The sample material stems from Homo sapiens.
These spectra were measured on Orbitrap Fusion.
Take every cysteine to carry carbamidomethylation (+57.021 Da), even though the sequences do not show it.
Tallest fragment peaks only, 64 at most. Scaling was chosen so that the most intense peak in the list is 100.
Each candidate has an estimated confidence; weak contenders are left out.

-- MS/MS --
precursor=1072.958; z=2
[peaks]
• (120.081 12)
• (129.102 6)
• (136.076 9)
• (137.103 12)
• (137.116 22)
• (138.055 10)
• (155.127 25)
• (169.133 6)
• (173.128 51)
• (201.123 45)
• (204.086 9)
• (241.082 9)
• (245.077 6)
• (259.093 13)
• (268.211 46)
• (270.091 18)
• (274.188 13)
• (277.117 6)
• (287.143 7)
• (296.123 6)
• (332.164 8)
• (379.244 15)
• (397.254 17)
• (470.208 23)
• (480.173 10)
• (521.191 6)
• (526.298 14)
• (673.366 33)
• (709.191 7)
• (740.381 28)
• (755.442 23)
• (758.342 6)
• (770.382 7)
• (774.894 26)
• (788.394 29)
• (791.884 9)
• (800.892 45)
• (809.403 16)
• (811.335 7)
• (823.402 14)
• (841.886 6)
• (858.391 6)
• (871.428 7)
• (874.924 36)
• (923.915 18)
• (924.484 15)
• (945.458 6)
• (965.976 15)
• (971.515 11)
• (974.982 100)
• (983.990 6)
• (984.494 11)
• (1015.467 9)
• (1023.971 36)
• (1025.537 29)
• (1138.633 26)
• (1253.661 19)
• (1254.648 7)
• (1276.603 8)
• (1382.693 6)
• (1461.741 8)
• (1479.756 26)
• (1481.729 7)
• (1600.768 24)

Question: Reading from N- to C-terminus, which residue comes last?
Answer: Lysine, written K.

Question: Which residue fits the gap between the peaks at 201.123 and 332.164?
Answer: The residue mass of methionine (M) is 131.040, which matches the gap of 131.041.

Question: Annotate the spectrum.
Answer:
immonium F: 120.081
y1-H2O: 137.116
y1: 155.127
a2: 173.128
b2: 201.123
int EE-H2O: 241.082
int ED: 245.077
int EE: 259.093
y2: 268.211
int FE: 277.117
b3: 332.164
y3-H2O: 379.244
y3: 397.254
int DFEE: 521.191
y4: 526.298
y5: 673.366
y12++: 740.381
y6-H2O: 770.382
y13-H3PO4++: 774.894
y6: 788.394
y14-H3PO4++: 858.391
y15-H3PO4++: 923.915
precursor-H3PO4++: 1023.971
y9: 1138.633
y10: 1253.661
y10 M+1: 1254.648
y11: 1382.693
y12-H2O: 1461.741
y12: 1479.756

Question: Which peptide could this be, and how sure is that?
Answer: SLMS(ph)S(ph)PEDLTK(+8)DFEELK(+8) - confident, 99%